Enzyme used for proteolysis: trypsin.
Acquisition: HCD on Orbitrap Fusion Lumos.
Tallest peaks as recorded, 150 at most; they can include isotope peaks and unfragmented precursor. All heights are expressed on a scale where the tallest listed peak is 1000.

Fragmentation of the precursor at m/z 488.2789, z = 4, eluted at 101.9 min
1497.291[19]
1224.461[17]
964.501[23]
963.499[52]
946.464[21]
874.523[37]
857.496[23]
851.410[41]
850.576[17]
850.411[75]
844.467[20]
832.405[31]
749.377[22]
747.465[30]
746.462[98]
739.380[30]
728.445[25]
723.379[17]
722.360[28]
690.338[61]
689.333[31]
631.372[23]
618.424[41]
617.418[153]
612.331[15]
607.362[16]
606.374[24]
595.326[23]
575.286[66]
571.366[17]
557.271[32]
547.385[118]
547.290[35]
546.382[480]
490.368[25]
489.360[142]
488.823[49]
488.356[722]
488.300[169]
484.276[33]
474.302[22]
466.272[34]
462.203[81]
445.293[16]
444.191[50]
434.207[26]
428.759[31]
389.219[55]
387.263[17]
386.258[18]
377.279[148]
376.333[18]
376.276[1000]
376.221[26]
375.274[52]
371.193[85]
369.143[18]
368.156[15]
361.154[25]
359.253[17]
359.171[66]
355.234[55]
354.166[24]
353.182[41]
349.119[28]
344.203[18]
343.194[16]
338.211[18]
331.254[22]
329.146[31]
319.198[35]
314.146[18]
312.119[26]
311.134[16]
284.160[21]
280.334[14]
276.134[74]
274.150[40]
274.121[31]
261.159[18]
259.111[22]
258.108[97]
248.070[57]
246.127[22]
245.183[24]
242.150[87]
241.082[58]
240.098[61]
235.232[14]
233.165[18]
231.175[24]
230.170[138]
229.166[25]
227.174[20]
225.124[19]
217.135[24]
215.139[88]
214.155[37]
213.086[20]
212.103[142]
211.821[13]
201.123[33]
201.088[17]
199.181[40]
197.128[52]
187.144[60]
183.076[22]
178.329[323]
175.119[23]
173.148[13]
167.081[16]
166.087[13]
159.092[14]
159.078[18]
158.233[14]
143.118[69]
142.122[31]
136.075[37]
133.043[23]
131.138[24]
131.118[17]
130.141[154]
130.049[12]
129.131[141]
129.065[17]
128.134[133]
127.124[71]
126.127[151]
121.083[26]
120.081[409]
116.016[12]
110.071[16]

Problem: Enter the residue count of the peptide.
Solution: Residue count: 15.

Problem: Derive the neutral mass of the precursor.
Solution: Neutral mass = 4 × (m/z − 1.00728) = 1949.086 Da.

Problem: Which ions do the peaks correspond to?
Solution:
376.276 → y1 +K[TMT6plex]
245.183 → y2^2 +I
546.382 → y3 +G
617.418 → y4 +A
746.462 → y5 +E
874.523 → y6 +Q
215.139 → b2 +IT
462.203 → b4 +SC[Carbamidomethyl]
575.286 → b5 +I
722.360 → b6 +F
850.411 → b7 +Q
963.499 → b8 +L
359.253 → y1-NH3
728.445 → y5-H2O
857.496 → y6-NH3
428.759 → y6-H2O^2
197.128 → b2-H2O
284.160 → b3-H2O
444.191 → b4-H2O
557.271 → b5-H2O
832.405 → b7-H2O
946.464 → b8-NH3
187.144 → a2
434.207 → a4
547.290 → a5
129.065 → int. AG
183.076 → int. EA-H2O
199.181 → int. LL-CO
201.088 → int. EA
214.155 → int. QL-CO
227.174 → int. LL
233.165 → int. IF-CO
240.098 → int. QE-H2O
242.150 → int. QL
246.127 → int. C[Carbamidomethyl]I-CO
248.070 → int. SC[Carbamidomethyl]
258.108 → int. QE
261.159 → int. IF
274.121 → int. C[Carbamidomethyl]I
276.134 → int. FQ
311.134 → int. QEA-H2O
329.146 → int. QEA
349.119 → int. TSC[Carbamidomethyl]
353.182 → int. LQE-H2O
355.234 → int. QLL
361.154 → int. SC[Carbamidomethyl]I
371.193 → int. LQE
389.219 → int. IFQ
484.276 → int. LLQE
120.081 → immonium F
133.043 → immonium C(cam)
230.170 → cleaved tag
126.127 → tag reporter
127.124 → tag reporter
128.134 → tag reporter
129.131 → tag reporter
130.141 → tag reporter
131.138 → tag reporter
121.083 → immonium F M+1
231.175 → cleaved tag M+1
259.111 → int. QE M+1
377.279 → y1 M+1
547.385 → y3 M+1
618.424 → y4 M+1
747.465 → y5 M+1
851.410 → b7 M+1
964.501 → b8 M+1

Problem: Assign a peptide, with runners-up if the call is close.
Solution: ITSC[Carbamidomethyl]IFQLLQEAGIK[TMT6plex]
Est. probability: 99%

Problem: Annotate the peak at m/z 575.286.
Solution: m/z 575.286 is assigned as b5, that is, the first 5 residues (ITSCI), charge 1+.

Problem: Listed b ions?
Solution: b2, b4, b5, b6, b7 and b8.

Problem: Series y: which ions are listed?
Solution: y1, y2, y3, y4, y5 and y6.